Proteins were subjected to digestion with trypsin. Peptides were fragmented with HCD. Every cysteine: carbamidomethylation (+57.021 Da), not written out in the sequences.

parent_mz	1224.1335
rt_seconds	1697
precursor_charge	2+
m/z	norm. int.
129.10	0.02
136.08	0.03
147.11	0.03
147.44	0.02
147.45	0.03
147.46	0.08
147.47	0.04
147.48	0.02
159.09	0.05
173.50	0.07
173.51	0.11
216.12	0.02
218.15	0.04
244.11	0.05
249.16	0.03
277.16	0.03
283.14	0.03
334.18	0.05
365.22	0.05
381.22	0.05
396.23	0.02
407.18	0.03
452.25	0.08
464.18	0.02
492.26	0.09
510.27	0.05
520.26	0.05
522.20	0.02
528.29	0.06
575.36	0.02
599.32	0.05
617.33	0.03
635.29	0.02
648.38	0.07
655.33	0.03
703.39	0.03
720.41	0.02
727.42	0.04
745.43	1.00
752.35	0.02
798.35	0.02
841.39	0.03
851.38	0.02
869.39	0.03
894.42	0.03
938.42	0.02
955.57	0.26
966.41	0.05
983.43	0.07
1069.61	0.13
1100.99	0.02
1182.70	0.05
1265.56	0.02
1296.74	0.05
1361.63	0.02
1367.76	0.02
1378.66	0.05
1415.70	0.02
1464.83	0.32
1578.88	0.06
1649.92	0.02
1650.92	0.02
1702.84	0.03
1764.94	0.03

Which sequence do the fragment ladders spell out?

For the precursor at m/z 1224.1335 in charge state 2+, the neutral mass is 2446.252 Da.

From the C-terminus, the y series, with water plus one proton (19.018) as its origin:
y1 147.11: +128.09 = K
y2 218.15: +71.04 = A
y3 381.22: +163.07 = Y
y4 452.25: +71.03 = A
y6 648.38: +196.13 = a gap that could be P + V
y7 745.43: +97.05 = P
y9 955.57: +210.14 = a gap that could be L/I + P
y10 1069.61: +114.04 = N
y11 1182.70: +113.09 = L/I
y12 1296.74: +114.04 = N
y14 1464.83: +168.09 = a gap that could be A + P
y15 1578.88: +114.05 = N
y16 1649.92: +71.04 = A
y17 1764.94: +115.02 = D
From the final y ion to the full peptide (MH+): 682.32 = an unresolved gap

Starting from a proton (1.007), the b series reads from the N-terminus:
b2 277.16: +276.15 = a gap that could be L/I + Y
b3 334.18: +57.02 = G
b4 520.26: +186.08 = W
b6 798.35: +278.09 = a gap that could be D + Y, or F + M, or M + M(+15.99)
b7 869.39: +71.04 = A
b8 983.43: +114.04 = N
b(n) 1265.56: +282.13 = an unresolved gap
b(n) 1378.66: +113.10 = L/I
b(n) 1702.84: +324.18 = an unresolved gap

Across the two ladders, b 520.26 to the complement of y 1764.94: 163.07 = Y

Result: [276.15]GWYDAN[168.09]NLN[210.14]P[196.13]AYAK, incomplete where a mass is shown. I and L are not distinguished.

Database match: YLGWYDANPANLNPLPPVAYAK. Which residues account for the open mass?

- YL: calculated 276.147, observed 276.15
- PA: calculated 168.090, observed 168.09
- PL: calculated 210.137, observed 210.14
- PV: calculated 196.121, observed 196.13
Its calculated mass is 2446.232 Da, and the precursor gives 2446.252.

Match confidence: 99%
Peak assignments:
* 745.43 = y7
* 1464.83 = y14
* 955.57 = y9
* 1069.61 = y10
* 492.26 = a4
* 452.25 = y4
* 648.38 = y6
* 983.43 = b8
* 528.29 = int. PPVAY
* 1578.88 = y15
* 381.22 = y3
* 1182.70 = y11
* 520.26 = b4
* 365.22 = int. PPVA
* 334.18 = b3
* 244.11 = int. GW
* 1378.66 = b12
* 599.32 = int. PPVAYA
* 510.27 = int. PANLN
* 966.41 = b8-NH3
* 1296.74 = y12
* 159.09 = Imm-W
* 218.15 = y2
* 1764.94 = y17
* 277.16 = b2
* 147.11 = y1
* 869.39 = b7
* 249.16 = a2
* 841.39 = a7
* 407.18 = int. GWY
* 283.14 = int. ANP
* 136.08 = Imm-Y
* 1702.84 = b15
* 396.23 = int. PANL
* 464.18 = int. YDAN
* 851.38 = b7-H2O
* 522.20 = int. GWYD
* 1650.92 = y16+i
* 216.12 = int. GW-CO
* 1361.63 = b12-NH3
* 129.10 = y1-H2O
* 575.36 = int. PLPPVA
* 1649.92 = y16
* 1265.56 = b11
* 798.35 = b6